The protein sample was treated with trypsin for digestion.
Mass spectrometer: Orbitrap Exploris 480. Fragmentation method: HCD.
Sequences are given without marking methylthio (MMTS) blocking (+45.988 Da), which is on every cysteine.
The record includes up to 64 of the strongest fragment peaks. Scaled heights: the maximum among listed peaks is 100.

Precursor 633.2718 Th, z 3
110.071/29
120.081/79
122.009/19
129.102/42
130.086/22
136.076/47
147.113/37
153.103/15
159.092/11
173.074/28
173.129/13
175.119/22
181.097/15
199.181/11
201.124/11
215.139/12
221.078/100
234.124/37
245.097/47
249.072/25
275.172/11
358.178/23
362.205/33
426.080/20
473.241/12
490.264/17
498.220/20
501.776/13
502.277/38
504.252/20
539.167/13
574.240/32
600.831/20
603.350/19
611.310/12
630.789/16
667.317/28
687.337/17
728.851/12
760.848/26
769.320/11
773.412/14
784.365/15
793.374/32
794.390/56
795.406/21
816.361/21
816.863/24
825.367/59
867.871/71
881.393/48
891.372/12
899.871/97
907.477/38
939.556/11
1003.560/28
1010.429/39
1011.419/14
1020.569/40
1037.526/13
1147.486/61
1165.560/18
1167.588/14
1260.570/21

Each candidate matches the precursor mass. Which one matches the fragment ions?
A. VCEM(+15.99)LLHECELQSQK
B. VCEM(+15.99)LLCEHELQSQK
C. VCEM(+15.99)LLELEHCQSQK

Result: A, VCEM(+15.99)LLHECELQSQK.

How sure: 0.99
What each peak is: 221.078 = a2 | 899.871 = y14(2+) | 867.871 = y14-CH4SO(2+) | 1147.486 = y9 | 825.367 = y13(2+) | 881.393 = y7 | 129.102 = y1-H2O | 1010.429 = y8 | 147.113 = y1 | 362.205 = y3 | 793.374 = y13-CH4SO(2+) | 574.240 = y9(2+) | 110.071 = immonium H | 760.848 = y12(2+) | 249.072 = b2 | 816.863 = y13-NH3(2+) | 130.086 = y1-NH3 | 1260.570 = y10 | 816.361 = y13-H2O(2+) | 426.080 = CEM(+15.99) internal | 603.350 = y5 | 490.264 = y4 | 687.337 = y11(2+) | 630.789 = y10(2+) | 539.167 = CEM(+15.99)L internal | 728.851 = y12-CH4SO(2+) | 473.241 = y4-NH3 | 275.172 = y2